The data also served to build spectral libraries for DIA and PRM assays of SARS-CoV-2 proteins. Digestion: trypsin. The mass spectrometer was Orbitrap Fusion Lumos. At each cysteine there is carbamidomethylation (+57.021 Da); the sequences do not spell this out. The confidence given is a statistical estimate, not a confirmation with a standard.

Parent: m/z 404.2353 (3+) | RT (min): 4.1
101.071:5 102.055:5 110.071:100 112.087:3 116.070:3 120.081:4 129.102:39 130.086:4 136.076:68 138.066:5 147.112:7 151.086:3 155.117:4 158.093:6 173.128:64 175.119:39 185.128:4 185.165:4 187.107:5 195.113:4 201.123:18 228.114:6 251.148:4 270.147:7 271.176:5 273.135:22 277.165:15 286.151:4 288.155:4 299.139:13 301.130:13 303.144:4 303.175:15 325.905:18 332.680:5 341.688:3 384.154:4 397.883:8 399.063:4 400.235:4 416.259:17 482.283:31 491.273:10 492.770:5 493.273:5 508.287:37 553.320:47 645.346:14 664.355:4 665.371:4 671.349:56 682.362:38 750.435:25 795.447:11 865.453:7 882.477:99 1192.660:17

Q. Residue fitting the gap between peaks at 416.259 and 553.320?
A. Delta = 137.061; match: histidine (H) (residue mass 137.059).

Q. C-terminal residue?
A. Arginine, i.e. R.

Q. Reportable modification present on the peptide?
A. No, there is none to report.

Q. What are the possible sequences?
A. KTVSLEHLQR (0.99)

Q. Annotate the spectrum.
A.
175.119,y1 +R
303.175,y2 +Q
416.259,y3 +L
553.320,y4 +H
277.165,y4 2+
682.362,y5 +E
341.688,y5 2+
882.477,y7 +SL
491.273,y8 2+ +V
795.447,b7
158.093,y1-NH3
286.151,y2-NH3
664.355,y5-H2O
332.680,y5-H2O 2+
865.453,y7-NH3
173.128,internal-TV-CO
187.107,internal-VS
201.123,internal-TV
251.148,internal-HL
270.147,internal-TVS-H2O
288.155,internal-TVS
493.273,internal-LEHL
101.071,immonium Q
102.055,immonium E
110.071,immonium H
112.087,immonium R-NH3

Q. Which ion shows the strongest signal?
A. You are looking at immonium H at m/z 110.071, which corresponds to the immonium ion of histidine.

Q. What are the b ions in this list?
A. b7.